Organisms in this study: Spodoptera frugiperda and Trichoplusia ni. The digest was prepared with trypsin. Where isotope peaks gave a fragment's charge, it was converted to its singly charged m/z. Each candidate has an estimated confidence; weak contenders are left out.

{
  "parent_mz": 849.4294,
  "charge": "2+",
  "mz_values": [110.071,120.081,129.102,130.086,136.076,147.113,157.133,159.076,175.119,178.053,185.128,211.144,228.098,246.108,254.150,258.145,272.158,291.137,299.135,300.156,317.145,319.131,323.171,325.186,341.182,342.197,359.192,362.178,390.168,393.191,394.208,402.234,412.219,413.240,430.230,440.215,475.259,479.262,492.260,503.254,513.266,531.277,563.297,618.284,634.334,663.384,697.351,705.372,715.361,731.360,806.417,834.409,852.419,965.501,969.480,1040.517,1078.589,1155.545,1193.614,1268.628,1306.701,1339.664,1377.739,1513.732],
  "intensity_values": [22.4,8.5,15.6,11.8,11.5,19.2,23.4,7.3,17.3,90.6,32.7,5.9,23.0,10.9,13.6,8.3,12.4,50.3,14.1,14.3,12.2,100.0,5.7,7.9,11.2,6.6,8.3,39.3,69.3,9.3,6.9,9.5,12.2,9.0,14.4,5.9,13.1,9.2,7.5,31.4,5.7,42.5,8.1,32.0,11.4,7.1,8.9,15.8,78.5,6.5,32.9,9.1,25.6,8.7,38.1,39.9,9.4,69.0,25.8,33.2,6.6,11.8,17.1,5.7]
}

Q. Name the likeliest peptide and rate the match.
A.
1) LASSAIDAYTAAAVMSR | confident, 99%

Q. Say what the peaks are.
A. {"y1": 175.12, "y3": 393.19, "y4": 492.26, "y5": 563.30, "y6": 634.33, "y7": 705.37, "y8": 806.42, "y9": 969.48, "y10": 1040.52, "y11": 1155.55, "y12": 1268.63, "y13": 1339.66, "y15": 1513.73, "b2": 185.13, "b3": 272.16, "b4": 359.19, "b5": 430.23, "b3-H2O": 254.15, "b4-H2O": 341.18, "b5-H2O": 412.22, "a2": 157.13, "a5": 402.23, "internal-ASS-H2O": 228.10, "internal-ASS": 246.11, "internal-AID": 300.16, "internal-ASSA": 317.15, "Y immonium": 136.08}